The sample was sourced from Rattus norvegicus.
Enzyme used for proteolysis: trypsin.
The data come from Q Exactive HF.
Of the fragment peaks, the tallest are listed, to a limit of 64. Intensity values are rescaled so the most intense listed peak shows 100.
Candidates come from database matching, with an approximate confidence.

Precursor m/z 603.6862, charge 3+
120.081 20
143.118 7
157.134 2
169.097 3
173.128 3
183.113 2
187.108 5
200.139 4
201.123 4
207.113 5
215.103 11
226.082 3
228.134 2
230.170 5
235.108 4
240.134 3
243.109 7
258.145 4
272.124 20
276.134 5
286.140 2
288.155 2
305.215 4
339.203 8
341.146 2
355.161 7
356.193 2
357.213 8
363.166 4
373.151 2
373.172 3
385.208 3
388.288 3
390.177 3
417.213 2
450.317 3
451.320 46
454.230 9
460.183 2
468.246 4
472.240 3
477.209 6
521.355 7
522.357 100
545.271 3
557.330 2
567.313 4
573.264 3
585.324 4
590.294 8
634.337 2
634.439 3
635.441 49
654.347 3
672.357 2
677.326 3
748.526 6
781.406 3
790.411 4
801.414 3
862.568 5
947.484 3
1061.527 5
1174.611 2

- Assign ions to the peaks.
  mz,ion
451.32,y1
522.36,y2
635.44,y3
748.53,y4
862.57,y5
215.10,b2
272.12,b3
385.21,b4
472.24,b5
585.32,b6
672.36,b7
947.48,b9
1061.53,b10
1174.61,b11
454.23,b5-H2O
567.31,b6-H2O
654.35,b7-H2O
801.41,b8-H2O
187.11,a2
357.21,a4
557.33,a6
173.13,IS-CO internal
183.11,IS-H2O internal
200.14,NL-CO internal
201.12,IS internal
207.11,SF-CO internal
228.13,NL internal
235.11,SF internal
240.13,GIS-H2O internal
243.11,QN internal
258.15,GIS internal
276.13,FQ internal
286.14,DGI internal
288.16,SIS internal
356.19,QNL internal
363.17,SFQ internal
373.17,DGIS internal
390.18,FQN internal
477.21,SFQN internal
120.08,imm. F
305.22,cleaved tag

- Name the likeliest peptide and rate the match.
  1) VDGISISFQNLLAK[+304.2071], confident

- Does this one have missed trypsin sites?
  Zero.

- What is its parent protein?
  AP-3 complex subunit delta-1 (Ap3d1, F7F0K5), residues 1125 to 1138.

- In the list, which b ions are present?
  b2, b3, b4, b5, b6, b7, b9, b10 and b11.

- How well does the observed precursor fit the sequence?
  Error 0.0 ppm vs. calculated m/z 603.6862.